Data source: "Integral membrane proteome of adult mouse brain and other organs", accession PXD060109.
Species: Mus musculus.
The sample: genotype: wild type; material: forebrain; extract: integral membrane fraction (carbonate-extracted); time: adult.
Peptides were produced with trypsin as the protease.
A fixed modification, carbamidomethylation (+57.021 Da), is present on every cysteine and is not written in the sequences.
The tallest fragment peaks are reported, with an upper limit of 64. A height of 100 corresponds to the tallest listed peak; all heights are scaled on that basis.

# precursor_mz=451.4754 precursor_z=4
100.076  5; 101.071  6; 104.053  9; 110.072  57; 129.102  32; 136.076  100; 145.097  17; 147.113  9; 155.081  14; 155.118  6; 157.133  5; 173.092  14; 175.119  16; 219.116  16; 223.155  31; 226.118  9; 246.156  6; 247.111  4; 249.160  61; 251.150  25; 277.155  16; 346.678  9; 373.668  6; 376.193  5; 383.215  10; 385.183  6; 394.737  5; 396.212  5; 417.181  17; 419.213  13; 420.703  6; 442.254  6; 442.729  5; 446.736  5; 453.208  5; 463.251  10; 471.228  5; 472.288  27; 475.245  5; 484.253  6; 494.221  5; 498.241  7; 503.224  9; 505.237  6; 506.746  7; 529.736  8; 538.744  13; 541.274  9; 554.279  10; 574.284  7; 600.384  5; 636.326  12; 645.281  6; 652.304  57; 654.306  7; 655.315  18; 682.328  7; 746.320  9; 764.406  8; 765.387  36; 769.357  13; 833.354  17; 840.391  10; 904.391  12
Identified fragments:
- 110.072: imm. H
- 129.102: y1-H2O
- 173.092: y3-NH3^2+
- 463.251: y4
- 541.274: b10^2+
- 104.053: imm. M
- 346.678: b6-H2O^2+
- 147.113: y1
- 574.284: y5-NH3
- 484.253: b9^2+
- 101.071: imm. Q
- 475.245: b9-H2O^2+
- 396.212: b7-H2O^2+
- 446.736: b8-H2O^2+
Candidate: RVDHTTVTGNMQTSQK
Probability correct: 0.90
PTMs: none; Error: -0.9 ppm; Backbone bonds with an ion: 4 of 15; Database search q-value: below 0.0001; Source protein: G protein-regulated inducer of neurite outgrowth 1 (Gprin1, Q3UNH4); Location: 404-419; Organism: Mus musculus
Further peaks fit a co-eluting peptide: YLATASTM[Oxidation]DHAR, charge 3, m/z 451.55; its peaks: y1 175.119, y2 246.156, b2 277.155, y3 383.215, y4 498.241, y5 645.281, y6 746.320, y7 833.354, y8 904.391